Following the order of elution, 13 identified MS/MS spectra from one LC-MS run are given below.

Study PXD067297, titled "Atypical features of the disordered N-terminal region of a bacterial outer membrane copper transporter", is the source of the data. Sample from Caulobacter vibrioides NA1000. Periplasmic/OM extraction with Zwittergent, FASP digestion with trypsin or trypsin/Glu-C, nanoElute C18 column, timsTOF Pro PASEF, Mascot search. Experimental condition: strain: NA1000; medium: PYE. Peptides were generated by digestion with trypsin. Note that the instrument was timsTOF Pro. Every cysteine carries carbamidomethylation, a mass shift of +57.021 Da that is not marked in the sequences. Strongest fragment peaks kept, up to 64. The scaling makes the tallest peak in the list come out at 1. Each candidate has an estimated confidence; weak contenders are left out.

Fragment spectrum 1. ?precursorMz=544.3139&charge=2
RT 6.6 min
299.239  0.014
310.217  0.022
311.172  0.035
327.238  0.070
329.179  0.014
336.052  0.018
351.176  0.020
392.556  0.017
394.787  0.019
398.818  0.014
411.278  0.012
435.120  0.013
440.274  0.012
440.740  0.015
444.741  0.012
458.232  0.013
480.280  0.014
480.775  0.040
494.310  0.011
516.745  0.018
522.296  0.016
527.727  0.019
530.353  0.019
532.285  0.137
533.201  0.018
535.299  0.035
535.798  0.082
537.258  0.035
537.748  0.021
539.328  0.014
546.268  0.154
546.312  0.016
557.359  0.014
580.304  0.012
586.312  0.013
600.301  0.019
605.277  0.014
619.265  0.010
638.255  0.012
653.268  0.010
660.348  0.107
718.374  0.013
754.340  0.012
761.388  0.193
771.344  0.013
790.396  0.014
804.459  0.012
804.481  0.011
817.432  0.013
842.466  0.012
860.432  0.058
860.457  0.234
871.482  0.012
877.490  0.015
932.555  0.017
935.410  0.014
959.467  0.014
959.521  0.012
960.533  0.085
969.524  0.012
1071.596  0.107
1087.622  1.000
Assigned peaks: 532.285 -> y5 | 660.348 -> y6 | 761.388 -> y7 | 860.457 -> y8 | 959.521 -> y9 | 327.238 -> b3 | 458.232 -> y4-NH3 | 310.217 -> b3-NH3 | 535.798 -> p-NH3++ | 1087.622 -> p | 311.172 -> int VTQ-H2O | 329.179 -> int VTQ
Top candidate: KVVTQGTAQR - confident

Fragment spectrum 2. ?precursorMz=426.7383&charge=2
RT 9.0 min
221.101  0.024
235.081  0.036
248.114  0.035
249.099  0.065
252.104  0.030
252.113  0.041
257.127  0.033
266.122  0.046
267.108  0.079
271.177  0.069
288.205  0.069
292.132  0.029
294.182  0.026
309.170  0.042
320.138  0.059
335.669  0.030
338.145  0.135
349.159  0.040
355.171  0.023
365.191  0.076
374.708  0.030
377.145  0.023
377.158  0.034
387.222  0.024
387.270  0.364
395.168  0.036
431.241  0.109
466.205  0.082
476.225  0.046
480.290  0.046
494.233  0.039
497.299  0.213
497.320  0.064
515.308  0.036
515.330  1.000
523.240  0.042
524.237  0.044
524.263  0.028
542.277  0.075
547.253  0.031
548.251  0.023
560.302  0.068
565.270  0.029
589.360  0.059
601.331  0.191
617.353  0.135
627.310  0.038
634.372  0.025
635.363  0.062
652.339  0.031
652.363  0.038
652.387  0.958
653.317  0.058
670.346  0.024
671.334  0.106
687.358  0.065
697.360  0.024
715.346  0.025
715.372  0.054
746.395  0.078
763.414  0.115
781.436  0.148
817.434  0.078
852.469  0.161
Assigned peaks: 288.205 -> y2 | 387.270 -> y3 | 515.330 -> y4 | 652.387 -> y5 | 781.436 -> y6 | 338.145 -> b3 | 466.205 -> b4 | 565.270 -> b5 | 271.177 -> y2-NH3 | 497.320 -> y4-H2O | 635.363 -> y5-NH3 | 763.414 -> y6-H2O | 320.138 -> b3-H2O | 547.253 -> b5-H2O | 548.251 -> b5-NH3 | 852.469 -> p | 249.099 -> int EH-H2O | 267.108 -> int EH | 365.191 -> int HQV | 377.158 -> int EHQ-H2O | 395.168 -> int EHQ | 494.233 -> int EHQV
Top candidate: AEHQVLR - confident

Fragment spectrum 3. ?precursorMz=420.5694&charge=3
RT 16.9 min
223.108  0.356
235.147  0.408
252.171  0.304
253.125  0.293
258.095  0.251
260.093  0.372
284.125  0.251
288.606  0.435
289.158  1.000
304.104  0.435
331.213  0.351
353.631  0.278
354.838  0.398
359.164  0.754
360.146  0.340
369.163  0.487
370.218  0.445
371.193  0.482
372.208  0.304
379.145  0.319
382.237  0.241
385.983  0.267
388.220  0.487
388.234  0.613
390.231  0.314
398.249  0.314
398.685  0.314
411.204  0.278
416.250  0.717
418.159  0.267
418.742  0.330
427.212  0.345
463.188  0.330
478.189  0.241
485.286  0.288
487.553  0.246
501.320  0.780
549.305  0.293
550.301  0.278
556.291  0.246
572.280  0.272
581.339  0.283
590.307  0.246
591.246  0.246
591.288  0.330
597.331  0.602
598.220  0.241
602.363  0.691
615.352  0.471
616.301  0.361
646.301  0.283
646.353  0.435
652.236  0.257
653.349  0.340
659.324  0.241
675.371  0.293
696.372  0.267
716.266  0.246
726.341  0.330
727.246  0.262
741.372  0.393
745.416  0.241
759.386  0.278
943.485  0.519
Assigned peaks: 289.158 -> y3 | 388.234 -> y4 | 501.320 -> y5 | 602.363 -> y6 | 759.386 -> b7 | 370.218 -> y4-H2O | 943.485 -> y9-H2O | 741.372 -> b7-H2O | 371.193 -> b7-H2O++
Top candidate: IGKTEETIVGGR - probable

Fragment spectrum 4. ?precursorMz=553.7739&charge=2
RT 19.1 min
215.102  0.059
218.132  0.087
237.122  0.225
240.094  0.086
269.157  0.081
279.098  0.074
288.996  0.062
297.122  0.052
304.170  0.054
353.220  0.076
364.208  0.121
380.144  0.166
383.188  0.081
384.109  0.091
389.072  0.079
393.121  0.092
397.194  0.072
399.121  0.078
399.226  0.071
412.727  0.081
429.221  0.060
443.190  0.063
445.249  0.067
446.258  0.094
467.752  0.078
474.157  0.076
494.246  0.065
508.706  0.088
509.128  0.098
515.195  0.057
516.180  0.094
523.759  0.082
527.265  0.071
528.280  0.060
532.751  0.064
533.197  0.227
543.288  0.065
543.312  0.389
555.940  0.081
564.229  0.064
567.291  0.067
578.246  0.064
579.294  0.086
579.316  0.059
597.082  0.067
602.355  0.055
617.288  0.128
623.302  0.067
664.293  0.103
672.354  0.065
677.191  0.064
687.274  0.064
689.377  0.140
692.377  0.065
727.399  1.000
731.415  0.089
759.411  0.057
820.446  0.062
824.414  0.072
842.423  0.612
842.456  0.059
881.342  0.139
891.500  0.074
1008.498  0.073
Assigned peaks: 446.258 -> y4 | 543.312 -> y5 | 727.399 -> y7 | 842.423 -> y8 | 380.144 -> b3 | 564.229 -> b5 | 824.414 -> y8-H2O | 494.246 -> y9-H2O++ | 237.122 -> a2
Top candidate: TYDPSPGLEK - probable

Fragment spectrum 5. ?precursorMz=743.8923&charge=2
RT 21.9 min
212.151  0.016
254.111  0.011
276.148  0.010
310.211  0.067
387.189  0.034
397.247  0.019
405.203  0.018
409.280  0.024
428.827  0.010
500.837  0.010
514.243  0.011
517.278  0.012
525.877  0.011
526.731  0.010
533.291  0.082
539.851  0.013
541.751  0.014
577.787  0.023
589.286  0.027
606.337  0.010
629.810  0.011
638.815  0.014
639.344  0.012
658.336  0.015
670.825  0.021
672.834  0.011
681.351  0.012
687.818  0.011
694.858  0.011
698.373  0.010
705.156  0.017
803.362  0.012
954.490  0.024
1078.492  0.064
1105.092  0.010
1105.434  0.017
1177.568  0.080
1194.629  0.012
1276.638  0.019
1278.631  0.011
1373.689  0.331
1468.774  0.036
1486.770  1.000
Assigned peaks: 405.203 -> y3 | 533.291 -> y4 | 1078.492 -> y8 | 1177.568 -> y9 | 589.286 -> y9++ | 1276.638 -> y10 | 638.815 -> y10++ | 1373.689 -> y11 | 310.211 -> b3 | 409.280 -> b4 | 954.490 -> b8 | 670.825 -> b11++ | 387.189 -> y3-H2O | 629.810 -> y10-H2O++ | 1486.770 -> p | 397.247 -> int PVVT
Top candidate: LPVVTCHFKEEK - confident

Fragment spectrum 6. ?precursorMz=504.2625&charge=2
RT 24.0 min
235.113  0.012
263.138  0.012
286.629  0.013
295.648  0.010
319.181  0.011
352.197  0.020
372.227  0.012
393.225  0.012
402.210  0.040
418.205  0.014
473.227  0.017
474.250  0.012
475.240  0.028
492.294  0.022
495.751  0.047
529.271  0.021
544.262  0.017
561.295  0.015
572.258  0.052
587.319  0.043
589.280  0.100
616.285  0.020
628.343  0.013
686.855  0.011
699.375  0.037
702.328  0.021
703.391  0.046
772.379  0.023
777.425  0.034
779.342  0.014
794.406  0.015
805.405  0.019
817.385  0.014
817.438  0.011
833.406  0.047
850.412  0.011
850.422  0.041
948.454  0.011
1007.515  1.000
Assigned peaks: 794.406 -> y6 | 475.240 -> b4 | 589.280 -> b5 | 833.406 -> b7 | 402.210 -> y3-NH3 | 572.258 -> b5-NH3 | 286.629 -> b5-NH3++ | 805.405 -> a7 | 495.751 -> p-NH3++ | 1007.515 -> p
Top candidate: RGFNNPFR - confident

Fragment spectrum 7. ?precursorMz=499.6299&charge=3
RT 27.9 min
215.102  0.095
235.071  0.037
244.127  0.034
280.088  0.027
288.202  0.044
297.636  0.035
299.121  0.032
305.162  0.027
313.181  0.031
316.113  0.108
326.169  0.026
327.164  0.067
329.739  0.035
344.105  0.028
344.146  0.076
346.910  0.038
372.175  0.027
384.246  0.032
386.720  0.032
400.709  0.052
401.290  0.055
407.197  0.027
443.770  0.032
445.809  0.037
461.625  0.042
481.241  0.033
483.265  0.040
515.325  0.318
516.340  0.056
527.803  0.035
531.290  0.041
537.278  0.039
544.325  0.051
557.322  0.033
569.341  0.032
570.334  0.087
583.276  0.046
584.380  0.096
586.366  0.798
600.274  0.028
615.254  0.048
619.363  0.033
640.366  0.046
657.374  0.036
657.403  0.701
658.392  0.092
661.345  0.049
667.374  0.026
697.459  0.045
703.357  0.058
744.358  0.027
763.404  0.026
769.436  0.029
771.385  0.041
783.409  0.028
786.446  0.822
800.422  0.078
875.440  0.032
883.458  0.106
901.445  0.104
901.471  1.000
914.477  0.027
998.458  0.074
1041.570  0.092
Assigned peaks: 584.380 -> y5 | 697.459 -> y6 | 244.127 -> b2 | 800.422 -> b8 | 400.709 -> b8++ | 1041.570 -> b10 | 783.409 -> b8-NH3 | 667.374 -> b13-NH3++
Top candidate: DKGKQGSVLQVLPK - probable

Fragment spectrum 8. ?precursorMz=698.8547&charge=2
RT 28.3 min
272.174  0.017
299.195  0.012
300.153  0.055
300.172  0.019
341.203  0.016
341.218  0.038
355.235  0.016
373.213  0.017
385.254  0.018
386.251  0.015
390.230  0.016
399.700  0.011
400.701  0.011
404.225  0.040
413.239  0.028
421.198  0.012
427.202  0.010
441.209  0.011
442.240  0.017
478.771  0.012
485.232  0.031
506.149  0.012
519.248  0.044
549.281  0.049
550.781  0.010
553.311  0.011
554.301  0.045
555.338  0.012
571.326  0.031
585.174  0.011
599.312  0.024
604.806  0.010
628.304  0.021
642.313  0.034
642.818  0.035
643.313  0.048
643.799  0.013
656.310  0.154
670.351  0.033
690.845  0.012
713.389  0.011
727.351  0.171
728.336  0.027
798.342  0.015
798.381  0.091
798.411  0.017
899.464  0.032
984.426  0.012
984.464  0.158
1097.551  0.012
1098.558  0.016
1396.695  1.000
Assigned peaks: 404.225 -> y4 | 519.248 -> y5 | 656.310 -> y6 | 727.351 -> y7 | 798.381 -> y8 | 399.700 -> y8++ | 984.464 -> y9 | 1097.551 -> y10 | 549.281 -> y10++ | 642.313 -> y12++ | 300.153 -> b3 | 413.239 -> b4 | 599.312 -> b5 | 670.351 -> b6 | 604.806 -> y11-H2O++ | 571.326 -> a5 | 1396.695 -> p | 642.818 -> y12++ 13C | 1098.558 -> y10 13C
Top candidate: IGELWAAHDATGR - confident

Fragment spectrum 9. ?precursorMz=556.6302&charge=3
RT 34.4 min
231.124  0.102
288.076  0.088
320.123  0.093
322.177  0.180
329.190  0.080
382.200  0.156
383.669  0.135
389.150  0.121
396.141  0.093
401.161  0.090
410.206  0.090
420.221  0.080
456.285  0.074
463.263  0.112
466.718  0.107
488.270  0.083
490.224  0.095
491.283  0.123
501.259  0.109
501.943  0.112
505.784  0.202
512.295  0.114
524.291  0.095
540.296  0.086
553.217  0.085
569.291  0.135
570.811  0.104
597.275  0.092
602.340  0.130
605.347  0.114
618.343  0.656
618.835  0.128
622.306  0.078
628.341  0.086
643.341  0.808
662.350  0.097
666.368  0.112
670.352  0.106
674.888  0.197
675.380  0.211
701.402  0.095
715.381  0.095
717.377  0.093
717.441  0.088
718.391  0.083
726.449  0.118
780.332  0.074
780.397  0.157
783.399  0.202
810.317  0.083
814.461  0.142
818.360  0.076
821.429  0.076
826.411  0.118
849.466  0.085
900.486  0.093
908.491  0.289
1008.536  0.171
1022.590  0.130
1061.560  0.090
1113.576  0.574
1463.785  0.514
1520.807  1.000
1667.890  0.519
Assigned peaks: 643.341 -> y5 | 322.177 -> y5++ | 780.397 -> y6 | 908.491 -> y7 | 618.343 -> y10++ | 674.888 -> y11++ | 1463.785 -> y12 | 1520.807 -> y13 | 320.123 -> b3 | 666.368 -> y11-NH3++ | 456.285 -> int DVLK
Top candidate: FGDIDVLKHPEELR - confident

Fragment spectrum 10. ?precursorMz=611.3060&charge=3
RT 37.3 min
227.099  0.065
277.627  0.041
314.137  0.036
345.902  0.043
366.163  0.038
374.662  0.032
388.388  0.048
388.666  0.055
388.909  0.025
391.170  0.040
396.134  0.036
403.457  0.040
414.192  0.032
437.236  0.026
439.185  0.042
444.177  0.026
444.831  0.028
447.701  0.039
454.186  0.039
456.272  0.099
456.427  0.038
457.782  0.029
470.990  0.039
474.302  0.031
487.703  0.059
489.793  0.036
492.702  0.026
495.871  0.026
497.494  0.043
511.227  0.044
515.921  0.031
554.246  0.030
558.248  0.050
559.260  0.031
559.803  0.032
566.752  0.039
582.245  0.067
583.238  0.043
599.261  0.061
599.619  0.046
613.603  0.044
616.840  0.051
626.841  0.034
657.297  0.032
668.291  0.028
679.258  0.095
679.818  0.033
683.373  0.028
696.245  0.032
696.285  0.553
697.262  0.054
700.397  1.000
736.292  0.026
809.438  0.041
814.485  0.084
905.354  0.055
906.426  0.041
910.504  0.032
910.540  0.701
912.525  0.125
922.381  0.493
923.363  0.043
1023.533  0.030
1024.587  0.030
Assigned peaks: 474.302 -> y4 | 700.397 -> y6 | 910.540 -> y8 | 582.245 -> b5 | 696.285 -> b6 | 922.381 -> b8 | 566.752 -> b10++ | 679.818 -> b12++ | 683.373 -> y6-NH3 | 559.803 -> y10-H2O++ | 616.840 -> y11-H2O++ | 679.258 -> b6-NH3 | 388.666 -> b7-NH3++ | 905.354 -> b8-NH3 | 558.248 -> b10-NH3++ | 554.246 -> a5 | 668.291 -> a6 | 314.137 -> int PES
Top candidate: SHNGWNPEPLPESVLR - probable

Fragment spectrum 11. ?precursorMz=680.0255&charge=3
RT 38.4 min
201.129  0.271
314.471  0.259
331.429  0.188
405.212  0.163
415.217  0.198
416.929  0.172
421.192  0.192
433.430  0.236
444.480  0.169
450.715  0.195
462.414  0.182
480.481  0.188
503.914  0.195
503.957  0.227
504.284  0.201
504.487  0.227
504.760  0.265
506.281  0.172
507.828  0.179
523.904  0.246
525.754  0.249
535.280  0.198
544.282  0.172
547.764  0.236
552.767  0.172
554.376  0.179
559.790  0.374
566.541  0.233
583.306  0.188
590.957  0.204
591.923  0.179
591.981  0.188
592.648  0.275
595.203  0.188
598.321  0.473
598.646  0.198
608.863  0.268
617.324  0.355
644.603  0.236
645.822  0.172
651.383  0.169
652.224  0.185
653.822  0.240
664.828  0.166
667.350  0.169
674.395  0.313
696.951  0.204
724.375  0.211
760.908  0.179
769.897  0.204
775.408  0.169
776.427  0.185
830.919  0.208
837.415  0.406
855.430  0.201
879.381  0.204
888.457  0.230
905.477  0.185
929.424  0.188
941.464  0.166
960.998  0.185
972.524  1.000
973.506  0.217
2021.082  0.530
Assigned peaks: 405.212 -> y3 | 504.284 -> y4 | 674.395 -> y6 | 544.282 -> y10++ | 905.477 -> y18++ | 667.350 -> b7 | 769.897 -> y15-H2O++ | 535.280 -> b6-H2O | 201.129 -> a2
Top candidate: EVPGVANLGNNPTTGLVETR - probable

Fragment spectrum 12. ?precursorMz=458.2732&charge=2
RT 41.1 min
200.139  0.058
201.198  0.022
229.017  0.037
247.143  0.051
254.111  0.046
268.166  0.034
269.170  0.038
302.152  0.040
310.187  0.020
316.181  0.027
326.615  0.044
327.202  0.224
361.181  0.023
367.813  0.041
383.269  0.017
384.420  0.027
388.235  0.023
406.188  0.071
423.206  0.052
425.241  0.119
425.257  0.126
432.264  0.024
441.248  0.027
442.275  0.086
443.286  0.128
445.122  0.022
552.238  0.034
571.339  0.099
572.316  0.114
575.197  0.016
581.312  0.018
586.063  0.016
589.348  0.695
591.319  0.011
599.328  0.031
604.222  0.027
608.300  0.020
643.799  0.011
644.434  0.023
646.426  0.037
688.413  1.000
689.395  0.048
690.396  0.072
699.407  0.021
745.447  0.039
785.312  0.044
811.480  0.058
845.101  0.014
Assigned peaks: 442.275 -> y4 | 589.348 -> y5 | 688.413 -> y6 | 327.202 -> b3 | 425.257 -> y4-NH3 | 572.316 -> y5-NH3 | 200.139 -> a2 | 247.143 -> int VF | 268.166 -> int PGL | 302.152 -> int FPG
Top candidate: NLVFPGLR - probable

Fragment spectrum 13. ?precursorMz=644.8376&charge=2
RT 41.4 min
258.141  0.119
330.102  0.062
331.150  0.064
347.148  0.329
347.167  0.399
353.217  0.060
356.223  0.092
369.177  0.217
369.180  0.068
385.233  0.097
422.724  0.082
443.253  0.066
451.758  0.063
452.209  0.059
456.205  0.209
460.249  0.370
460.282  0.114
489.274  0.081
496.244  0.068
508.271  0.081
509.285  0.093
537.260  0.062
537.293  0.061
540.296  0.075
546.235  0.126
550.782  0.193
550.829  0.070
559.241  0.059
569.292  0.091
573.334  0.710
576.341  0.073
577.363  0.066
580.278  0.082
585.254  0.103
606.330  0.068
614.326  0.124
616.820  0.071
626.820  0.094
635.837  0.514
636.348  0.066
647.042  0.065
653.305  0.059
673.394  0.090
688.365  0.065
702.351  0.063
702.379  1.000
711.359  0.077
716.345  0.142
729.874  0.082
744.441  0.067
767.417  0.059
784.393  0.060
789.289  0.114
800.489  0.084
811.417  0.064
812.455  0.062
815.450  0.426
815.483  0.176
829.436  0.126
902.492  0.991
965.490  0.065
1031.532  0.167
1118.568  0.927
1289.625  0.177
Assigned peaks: 347.167 -> y3 | 460.249 -> y4 | 573.334 -> y5 | 702.379 -> y6 | 815.450 -> y7 | 902.492 -> y8 | 451.758 -> y8++ | 1031.532 -> y9 | 1118.568 -> y10 | 258.141 -> b3 | 716.345 -> b7 | 829.436 -> b8 | 550.782 -> y10-H2O++ | 369.177 -> b4-H2O | 456.205 -> b5-H2O | 569.292 -> b6-H2O | 811.417 -> b8-H2O | 635.837 -> p-H2O++ | 443.253 -> int SLEL
Top candidate: GLSESLELLGDR - confident